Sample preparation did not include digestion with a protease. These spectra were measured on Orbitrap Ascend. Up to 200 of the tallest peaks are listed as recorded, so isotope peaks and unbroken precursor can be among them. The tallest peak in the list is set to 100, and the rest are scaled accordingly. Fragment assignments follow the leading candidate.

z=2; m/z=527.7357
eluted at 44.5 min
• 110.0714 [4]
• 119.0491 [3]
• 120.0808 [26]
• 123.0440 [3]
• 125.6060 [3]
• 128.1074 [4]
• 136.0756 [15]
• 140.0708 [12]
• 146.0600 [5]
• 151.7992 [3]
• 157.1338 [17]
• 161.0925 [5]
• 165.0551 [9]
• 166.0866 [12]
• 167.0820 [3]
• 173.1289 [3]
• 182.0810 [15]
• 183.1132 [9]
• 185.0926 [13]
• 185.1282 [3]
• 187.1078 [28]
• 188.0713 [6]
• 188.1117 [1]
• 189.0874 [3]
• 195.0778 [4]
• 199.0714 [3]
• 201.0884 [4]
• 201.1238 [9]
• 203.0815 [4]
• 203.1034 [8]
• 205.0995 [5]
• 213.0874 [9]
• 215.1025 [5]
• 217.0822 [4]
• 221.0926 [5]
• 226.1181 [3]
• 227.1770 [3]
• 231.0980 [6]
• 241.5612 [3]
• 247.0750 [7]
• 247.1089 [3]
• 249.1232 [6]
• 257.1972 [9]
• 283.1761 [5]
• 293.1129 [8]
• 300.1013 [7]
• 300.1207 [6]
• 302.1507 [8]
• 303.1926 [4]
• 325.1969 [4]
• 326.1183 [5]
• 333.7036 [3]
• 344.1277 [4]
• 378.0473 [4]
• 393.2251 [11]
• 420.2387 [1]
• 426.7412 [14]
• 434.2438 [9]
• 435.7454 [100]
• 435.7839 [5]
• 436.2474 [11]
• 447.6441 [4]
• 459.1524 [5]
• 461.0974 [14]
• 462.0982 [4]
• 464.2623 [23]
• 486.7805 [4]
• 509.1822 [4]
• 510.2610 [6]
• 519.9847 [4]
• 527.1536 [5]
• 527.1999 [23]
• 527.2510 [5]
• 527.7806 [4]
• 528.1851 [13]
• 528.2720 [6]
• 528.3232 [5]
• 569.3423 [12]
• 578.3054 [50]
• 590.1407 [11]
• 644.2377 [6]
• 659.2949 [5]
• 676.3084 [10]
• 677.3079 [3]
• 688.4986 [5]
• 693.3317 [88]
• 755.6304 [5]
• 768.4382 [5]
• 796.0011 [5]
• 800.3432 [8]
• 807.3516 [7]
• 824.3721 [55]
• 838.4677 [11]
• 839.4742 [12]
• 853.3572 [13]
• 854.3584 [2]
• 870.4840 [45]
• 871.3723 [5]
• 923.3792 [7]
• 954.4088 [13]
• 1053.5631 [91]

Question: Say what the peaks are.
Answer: y1 at 166.0866; y3 at 393.2251; y4 at 464.2623; y5 at 578.3054; y6 at 693.3317; y7 at 824.3721; b2 at 231.0980; y6-17 at 676.3084; y7-17 at 807.3516; b2-18 at 213.0874; b3-18 at 344.1277; b4-18 at 459.1524; b6-18 at 644.2377; b7-18 at 800.3432; b8-18 at 871.3723; a2 at 203.1034; imm(F) at 120.0808; y6-17 13C at 677.3079

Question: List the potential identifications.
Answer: ETMDNARAF
ID confidence: near certain, 99%